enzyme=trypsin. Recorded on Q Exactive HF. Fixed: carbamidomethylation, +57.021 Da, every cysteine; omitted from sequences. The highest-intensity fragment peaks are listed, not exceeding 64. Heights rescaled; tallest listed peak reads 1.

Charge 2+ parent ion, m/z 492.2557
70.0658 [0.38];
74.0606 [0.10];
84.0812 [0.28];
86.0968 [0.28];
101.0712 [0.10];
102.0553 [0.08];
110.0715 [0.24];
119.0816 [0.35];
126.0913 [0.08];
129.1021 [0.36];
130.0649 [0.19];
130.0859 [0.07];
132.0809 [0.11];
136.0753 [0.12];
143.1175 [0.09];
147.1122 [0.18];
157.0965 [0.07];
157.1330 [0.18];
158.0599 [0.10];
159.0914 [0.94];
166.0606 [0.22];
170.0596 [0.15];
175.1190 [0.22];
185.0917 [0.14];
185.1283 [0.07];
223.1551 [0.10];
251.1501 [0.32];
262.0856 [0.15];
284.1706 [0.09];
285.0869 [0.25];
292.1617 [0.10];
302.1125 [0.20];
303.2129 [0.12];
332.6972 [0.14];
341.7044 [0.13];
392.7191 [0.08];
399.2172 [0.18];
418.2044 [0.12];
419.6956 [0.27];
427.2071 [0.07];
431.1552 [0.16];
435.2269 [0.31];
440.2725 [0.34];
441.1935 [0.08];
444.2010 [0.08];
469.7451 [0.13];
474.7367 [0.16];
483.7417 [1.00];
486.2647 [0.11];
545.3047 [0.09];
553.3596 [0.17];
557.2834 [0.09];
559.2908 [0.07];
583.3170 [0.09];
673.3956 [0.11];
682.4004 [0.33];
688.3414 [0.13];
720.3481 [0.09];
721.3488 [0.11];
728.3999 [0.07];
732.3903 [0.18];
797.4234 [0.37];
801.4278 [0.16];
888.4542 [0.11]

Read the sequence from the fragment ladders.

The 2+ precursor at m/z 492.2557 corresponds to a neutral mass of 982.497 Da.

y ions, from the C-terminus, starting at water plus a proton (19.018):
y1 147.1122: +128.0944 = K
y2 303.2129: +156.1007 = R
y3 440.2725: +137.0596 = H
y4 553.3596: +113.0871 = L/I
y5 682.4004: +129.0408 = E
y6 797.4234: +115.0230 = D
Last y ion to MH+: 186.08 = W

Starting from a proton (1.007), the b series reads from the N-terminus:
b2 302.1125: +301.1052 = a gap (could be D + W, in either order)
b3 431.1552: +129.0427 = E

With a calculated mass of 982.498 Da, WDEIHRK is the matched peptide. The mass differences alone cannot distinguish L from I.

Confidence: 99%
Peak identities: 147.1122 [y1], 303.2129 [y2], 440.2725 [y3], 553.3596 [y4], 682.4004 [y5], 341.7044 [y5(2+)], 797.4234 [y6], 399.2172 [y6(2+)], 302.1125 [b2], 431.1552 [b3], 129.1021 [y1-H2O], 130.0859 [y1-NH3], 332.6972 [y5-H2O(2+)], 483.7417 [precursor-NH3(2+)], 223.1551 [internal IH-CO], 251.1501 [internal IH], 84.0812 [Imm-K-NH3], 86.0968 [Imm-L/I], 102.0553 [Imm-E], 110.0715 [Imm-H], 159.0914 [Imm-W]